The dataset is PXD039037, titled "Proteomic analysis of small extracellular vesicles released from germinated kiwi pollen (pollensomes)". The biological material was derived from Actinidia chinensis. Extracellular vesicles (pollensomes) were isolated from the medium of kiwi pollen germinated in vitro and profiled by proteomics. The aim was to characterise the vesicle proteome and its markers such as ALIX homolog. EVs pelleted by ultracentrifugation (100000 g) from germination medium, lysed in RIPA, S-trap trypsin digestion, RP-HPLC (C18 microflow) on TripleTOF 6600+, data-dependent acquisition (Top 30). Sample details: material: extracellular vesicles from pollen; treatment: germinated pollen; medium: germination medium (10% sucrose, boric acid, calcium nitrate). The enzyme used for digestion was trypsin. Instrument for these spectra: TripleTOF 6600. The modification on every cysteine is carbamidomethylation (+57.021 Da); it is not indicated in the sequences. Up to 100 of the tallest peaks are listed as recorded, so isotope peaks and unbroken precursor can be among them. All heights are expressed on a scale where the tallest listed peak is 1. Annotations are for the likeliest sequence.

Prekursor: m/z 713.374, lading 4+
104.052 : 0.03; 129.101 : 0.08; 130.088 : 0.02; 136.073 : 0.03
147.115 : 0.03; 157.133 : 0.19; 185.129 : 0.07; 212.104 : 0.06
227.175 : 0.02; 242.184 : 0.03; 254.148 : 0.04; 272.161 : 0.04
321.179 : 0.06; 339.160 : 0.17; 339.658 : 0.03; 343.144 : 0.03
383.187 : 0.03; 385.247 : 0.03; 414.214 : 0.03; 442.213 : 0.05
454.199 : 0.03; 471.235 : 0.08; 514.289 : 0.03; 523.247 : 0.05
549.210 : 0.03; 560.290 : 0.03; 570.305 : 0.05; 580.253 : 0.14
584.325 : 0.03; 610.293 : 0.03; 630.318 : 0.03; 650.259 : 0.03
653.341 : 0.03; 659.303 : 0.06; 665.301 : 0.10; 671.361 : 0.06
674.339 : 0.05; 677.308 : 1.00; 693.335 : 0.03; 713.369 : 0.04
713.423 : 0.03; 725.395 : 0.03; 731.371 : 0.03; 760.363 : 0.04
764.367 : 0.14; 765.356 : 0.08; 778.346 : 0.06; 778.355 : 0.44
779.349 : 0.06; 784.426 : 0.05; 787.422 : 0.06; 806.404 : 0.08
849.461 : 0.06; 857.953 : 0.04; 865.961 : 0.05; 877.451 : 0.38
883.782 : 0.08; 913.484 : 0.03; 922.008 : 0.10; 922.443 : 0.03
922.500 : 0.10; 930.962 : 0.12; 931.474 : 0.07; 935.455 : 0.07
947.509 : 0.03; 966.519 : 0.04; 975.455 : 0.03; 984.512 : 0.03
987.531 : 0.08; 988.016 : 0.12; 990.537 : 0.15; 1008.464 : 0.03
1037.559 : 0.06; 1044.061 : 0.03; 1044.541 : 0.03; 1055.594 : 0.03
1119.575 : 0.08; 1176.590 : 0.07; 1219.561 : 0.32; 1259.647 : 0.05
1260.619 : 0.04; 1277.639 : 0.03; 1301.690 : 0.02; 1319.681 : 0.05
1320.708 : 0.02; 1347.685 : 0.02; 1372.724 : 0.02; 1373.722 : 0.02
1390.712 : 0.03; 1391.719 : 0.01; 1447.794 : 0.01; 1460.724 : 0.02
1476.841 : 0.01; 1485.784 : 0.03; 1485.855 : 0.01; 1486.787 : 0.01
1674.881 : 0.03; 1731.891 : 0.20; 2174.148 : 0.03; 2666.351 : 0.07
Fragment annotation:
| m/z | ion |
|---|---|
| 147.12 | y1 +K |
| 321.18 | y3 +SS |
| 580.25 | y6 +GSD |
| 677.31 | y7 +P |
| 339.16 | y7++ |
| 778.36 | y8 +T |
| 1008.46 | y10 +MV |
| 1219.56 | y12 +PN |
| 610.29 | y12++ |
| 674.34 | y13++ +K |
| 1460.72 | y14 +L |
| 787.42 | y15++ +L |
| 1674.88 | y16 +T |
| 1731.89 | y17 +G |
| 930.96 | y18++ +E |
| 1044.06 | y20++ +LL |
| 2666.35 | y25 |
| 185.13 | b2 +AL |
| 665.30 | b6 |
| 764.37 | b7 +V |
| 877.45 | b8 +L |
| 990.54 | b9 +L |
| 1119.58 | b10 +E |
| 560.29 | b10++ |
| 1176.59 | b11 +G |
| 1277.64 | b12 +T |
| 1390.71 | b13 +L |
| 922.01 | b17++ |
| 987.53 | b18++ +M |
| 2174.15 | b20 +VT |
| 725.40 | b20+++ |
| 129.10 | y1-H2O |
| 130.09 | y1-NH3 |
| 659.30 | y7-H2O |
| 857.95 | y17-NH3++ |
| 922.44 | y18-NH3++ |
| 1259.65 | b12-H2O |
| 1260.62 | b12-NH3 |
| 630.32 | b12-H2O++ |
| 1372.72 | b13-H2O |
| 1485.78 | b14-H2O |
| 913.48 | b17-NH3++ |
| 157.13 | a2 |
| 849.46 | a8 |
| 713.37 | prec++++ |
| 212.10 | int PN |
| 227.18 | int LL |
| 242.18 | int LK |
| 254.15 | int GTL-H2O |
| 272.16 | int GTL |
| 343.14 | int PNM |
| 385.25 | int GTLL |
| 442.21 | int PNMV |
| 471.24 | int KPNM |
| 104.05 | Imm-M |
| 339.66 | y7++ isotope |
| 1373.72 | b13-H2O isotope |
| 1391.72 | b13 isotope |
| 1486.79 | b14-H2O isotope |
Top candidate: ALNDNHVLLEGTLLKPNMVTPGSDSSK
Confidence in the match: 99%
Modified residues: none; Chemical formula: C122H204N34O42S; Share of listed intensity explained: 75%; Cleavages seen: 18 of 26; Protein match: Fructose-bisphosphate aldolase (CEY00_Acc13454, A0A2R6QW32); Protein positions: 211-237; Neutral mass: 2849.467 Da; Residues whose order the peaks leave open: A1-L2, N3-H6, P16-N17, G22-D24